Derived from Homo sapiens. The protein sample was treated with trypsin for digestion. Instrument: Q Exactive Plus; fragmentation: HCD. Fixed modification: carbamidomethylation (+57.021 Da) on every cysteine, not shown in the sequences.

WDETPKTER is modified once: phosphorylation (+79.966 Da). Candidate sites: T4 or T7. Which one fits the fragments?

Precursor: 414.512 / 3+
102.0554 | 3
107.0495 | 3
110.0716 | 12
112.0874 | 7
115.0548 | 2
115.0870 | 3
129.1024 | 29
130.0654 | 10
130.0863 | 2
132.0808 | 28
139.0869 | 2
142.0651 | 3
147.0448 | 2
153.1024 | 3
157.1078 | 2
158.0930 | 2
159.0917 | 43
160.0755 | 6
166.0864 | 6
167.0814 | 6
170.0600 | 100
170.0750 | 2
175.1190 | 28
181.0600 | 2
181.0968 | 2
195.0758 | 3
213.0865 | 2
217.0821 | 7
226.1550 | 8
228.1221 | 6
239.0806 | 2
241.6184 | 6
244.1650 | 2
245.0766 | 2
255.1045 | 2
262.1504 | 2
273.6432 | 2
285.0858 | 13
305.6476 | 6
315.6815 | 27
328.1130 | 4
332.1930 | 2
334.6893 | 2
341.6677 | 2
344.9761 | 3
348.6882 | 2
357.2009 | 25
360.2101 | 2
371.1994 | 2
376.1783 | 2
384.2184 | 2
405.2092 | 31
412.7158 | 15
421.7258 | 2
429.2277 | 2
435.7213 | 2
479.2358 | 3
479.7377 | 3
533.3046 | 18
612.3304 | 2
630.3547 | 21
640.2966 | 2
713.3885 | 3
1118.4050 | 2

The site that agrees with y5++ at 315.6815, y3+ at 405.2092 and y5+ at 630.3547 is T4 and not T7. The site is T4, and the peptide is written WDET[Phospho]PKTER.

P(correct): 99%
Fragment matches: imm. E at 102.0554, imm. R-NH3 at 112.0874, y1-H2O+ at 157.1078, y1-NH3+ at 158.0930, imm. W at 159.0917, y1+ at 175.1190, y5++ at 315.6815, y6-H3PO4++ at 357.2009, y3+ at 405.2092, y7-H3PO4++ at 421.7258, y8-H3PO4++ at 479.2358, y8-H3PO4++ isotope at 479.7377, y4+ at 533.3046, y5+ at 630.3547, y6-H3PO4+ at 713.3885